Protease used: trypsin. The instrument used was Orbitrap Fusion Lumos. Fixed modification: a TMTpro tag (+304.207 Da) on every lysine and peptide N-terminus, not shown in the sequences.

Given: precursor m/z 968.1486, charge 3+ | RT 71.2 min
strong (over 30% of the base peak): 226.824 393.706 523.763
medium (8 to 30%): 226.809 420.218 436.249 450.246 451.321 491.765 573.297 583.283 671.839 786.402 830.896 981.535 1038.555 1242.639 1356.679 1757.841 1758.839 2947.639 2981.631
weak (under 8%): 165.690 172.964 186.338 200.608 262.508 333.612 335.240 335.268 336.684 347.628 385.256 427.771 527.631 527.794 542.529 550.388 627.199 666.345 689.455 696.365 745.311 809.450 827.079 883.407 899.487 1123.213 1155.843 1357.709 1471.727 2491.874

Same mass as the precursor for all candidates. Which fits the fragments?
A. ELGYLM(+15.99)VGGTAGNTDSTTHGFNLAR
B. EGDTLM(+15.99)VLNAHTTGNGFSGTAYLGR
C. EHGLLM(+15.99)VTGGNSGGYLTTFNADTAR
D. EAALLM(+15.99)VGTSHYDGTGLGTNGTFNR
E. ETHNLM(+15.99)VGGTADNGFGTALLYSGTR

E; ETHNLM(+15.99)VGGTADNGFGTALLYSGTR.

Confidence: 99%
Fragment matches:
  336.684 b3²⁺
  393.706 b4²⁺
  420.218 y4
  450.246 b5²⁺
  523.763 b6²⁺
  573.297 b7²⁺
  583.283 y5
  671.839 b10-H2O²⁺
  696.365 y6
  786.402 b4
  809.450 y7
  830.896 b13²⁺
  899.487 b5
  981.535 y9
  1038.555 y10
  1242.639 y12
  1356.679 y13
  1471.727 y14
  1757.841 y18
  1758.839 y18 M+1